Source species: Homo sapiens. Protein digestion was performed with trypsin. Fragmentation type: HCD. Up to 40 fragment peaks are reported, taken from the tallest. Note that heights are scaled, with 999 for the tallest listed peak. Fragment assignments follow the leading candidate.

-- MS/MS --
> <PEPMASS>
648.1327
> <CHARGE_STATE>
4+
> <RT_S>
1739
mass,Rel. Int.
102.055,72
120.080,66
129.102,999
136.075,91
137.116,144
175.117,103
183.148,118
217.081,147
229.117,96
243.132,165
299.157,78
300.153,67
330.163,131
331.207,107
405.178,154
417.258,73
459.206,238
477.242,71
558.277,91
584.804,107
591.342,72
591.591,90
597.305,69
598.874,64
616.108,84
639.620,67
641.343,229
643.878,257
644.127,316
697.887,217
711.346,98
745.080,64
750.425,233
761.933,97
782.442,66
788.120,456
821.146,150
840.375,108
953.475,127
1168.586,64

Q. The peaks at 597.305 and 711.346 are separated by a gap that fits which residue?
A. Gap 114.041: asparagine (N), residue mass 114.043.

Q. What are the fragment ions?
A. y1 at 175.117 | y3 at 331.207 | y5 at 597.305 | y5^2+ at 299.157 | y6 at 711.346 | y8 at 953.475 | y8^2+ at 477.242 | y10 at 1168.586 | y10^2+ at 584.804 | y11^2+ at 641.343 | y12^2+ at 697.887 | y13^2+ at 761.933 | y20^3+ at 750.425 | y21^3+ at 788.120 | y21^4+ at 591.342 | y22^3+ at 821.146 | y22^4+ at 616.108 | prec-NH3^4+ at 643.878 | internal-IE at 243.132 | internal-LGE at 300.153 | immonium E at 102.055 | y21^4+ iso1 at 591.591 | prec-NH3^4+ iso1 at 644.127

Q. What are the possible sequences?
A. KVLGEKGKNIKIISKIENHEGVR (99%)